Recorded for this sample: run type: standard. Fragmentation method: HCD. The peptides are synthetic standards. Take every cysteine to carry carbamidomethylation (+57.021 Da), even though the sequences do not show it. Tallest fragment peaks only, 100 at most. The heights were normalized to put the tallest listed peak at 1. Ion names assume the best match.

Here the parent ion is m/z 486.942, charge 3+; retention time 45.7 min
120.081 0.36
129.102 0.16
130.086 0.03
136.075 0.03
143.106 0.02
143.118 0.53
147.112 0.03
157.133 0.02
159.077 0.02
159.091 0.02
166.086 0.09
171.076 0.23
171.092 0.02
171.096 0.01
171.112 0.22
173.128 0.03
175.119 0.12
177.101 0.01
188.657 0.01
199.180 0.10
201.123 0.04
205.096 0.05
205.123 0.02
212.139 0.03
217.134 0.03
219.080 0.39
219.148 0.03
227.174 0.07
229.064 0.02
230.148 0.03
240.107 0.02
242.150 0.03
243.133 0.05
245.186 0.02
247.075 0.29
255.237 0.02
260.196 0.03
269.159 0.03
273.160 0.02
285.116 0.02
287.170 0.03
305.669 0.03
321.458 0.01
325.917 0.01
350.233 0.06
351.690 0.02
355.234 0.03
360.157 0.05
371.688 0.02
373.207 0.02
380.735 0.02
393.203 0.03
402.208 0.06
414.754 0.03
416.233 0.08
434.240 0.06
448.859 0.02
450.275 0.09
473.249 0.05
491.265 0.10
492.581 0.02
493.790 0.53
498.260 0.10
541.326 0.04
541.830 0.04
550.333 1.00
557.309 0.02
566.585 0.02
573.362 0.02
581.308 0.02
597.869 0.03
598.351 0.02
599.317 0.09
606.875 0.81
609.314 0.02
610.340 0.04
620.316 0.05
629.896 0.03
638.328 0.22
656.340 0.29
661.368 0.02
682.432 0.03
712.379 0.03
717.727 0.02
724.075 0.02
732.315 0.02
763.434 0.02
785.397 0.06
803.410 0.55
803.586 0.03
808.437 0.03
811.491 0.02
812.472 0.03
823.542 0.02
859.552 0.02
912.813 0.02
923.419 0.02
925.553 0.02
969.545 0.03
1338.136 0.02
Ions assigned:
y1+ +R: 175.119
y6++: 350.233
y7++ +E: 414.754
y8++ +A: 450.275
y9++ +S: 493.790
y10++ +L: 550.333
y11++ +I: 606.875
b2+ +DM: 247.075
b3+ +I: 360.157
y6-NH3+: 682.432
y9-NH3+: 969.545
y10-H2O++: 541.326
y11-H2O++: 597.869
b2-H2O+: 229.064
a2+: 219.080
int. SA: 159.077
int. LS-CO: 173.128
int. IL-CO: 199.180
int. LS: 201.123
int. IL: 227.174
y10-H2O++ isotope: 541.830
Suggested sequence: DMILSAEALALRR
Reliability: confident, 99%
Close rivals: none found
Mods: none | Explained intensity: 45% | Bond coverage: 7 of 12 | Measured neutral mass: 1457.804 Da | Order taken from the database: D1-M2, A8-R12